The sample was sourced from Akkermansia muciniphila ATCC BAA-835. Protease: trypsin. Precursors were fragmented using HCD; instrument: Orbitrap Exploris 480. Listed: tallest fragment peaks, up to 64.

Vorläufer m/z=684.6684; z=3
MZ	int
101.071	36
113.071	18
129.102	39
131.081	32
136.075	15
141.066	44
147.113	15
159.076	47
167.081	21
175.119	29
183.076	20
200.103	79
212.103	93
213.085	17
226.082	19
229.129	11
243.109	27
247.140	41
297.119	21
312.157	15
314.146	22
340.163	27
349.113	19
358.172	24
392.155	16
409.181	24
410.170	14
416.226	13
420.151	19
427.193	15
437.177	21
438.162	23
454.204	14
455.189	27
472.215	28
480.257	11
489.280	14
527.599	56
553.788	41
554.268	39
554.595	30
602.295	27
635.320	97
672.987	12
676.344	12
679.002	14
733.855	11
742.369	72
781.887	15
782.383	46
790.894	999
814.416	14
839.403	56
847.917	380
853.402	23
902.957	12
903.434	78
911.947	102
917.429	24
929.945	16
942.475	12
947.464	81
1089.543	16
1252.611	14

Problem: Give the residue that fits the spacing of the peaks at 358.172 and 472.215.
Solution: A residue mass of 114.043, that of asparagine (N), matches the observed gap of 114.043.

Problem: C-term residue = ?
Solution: The residue is arginine (R).

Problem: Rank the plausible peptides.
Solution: GTAQNPDVYFQGRETVNR (confidence 99%)

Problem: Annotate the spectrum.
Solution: 101.071 (immonium Q), 131.081 (a2), 136.075 (immonium Y), 141.066 (b2-H2O), 159.076 (b2), 175.119 (y1), 200.103 (int. AQ), 212.103 (b3-H2O), 213.085 (int. PD), 243.109 (int. QN), 312.157 (int. PDV), 314.146 (int. AQN), 340.163 (b4-H2O), 358.172 (b4), 416.226 (y7^2), 454.204 (b5-H2O), 455.189 (b5-NH3), 472.215 (b5), 480.257 (y8^2), 489.280 (y4), 553.788 (y9^2), 635.320 (y10^2), 676.344 (y11-NH3^2), 733.855 (y12-NH3^2), 742.369 (y12^2), 781.887 (y13-H2O^2), 782.383 (y13-NH3^2), 790.894 (y13^2), 814.416 (y7-NH3), 839.403 (y14-NH3^2), 847.917 (y14^2), 903.434 (y15-NH3^2), 911.947 (y15^2), 942.475 (y8-NH3), 947.464 (y16^2), 1089.543 (y9-NH3), 1252.611 (y10-NH3)

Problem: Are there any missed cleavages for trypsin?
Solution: Missed cleavage count: 1; located after R13.

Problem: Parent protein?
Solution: Pyruvate flavodoxin/ferredoxin oxidoreductase domain protein (Amuc_0799, B2UQ98), residues 221 to 238.

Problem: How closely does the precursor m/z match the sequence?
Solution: Expected m/z 684.6680; deviation +0.6 ppm.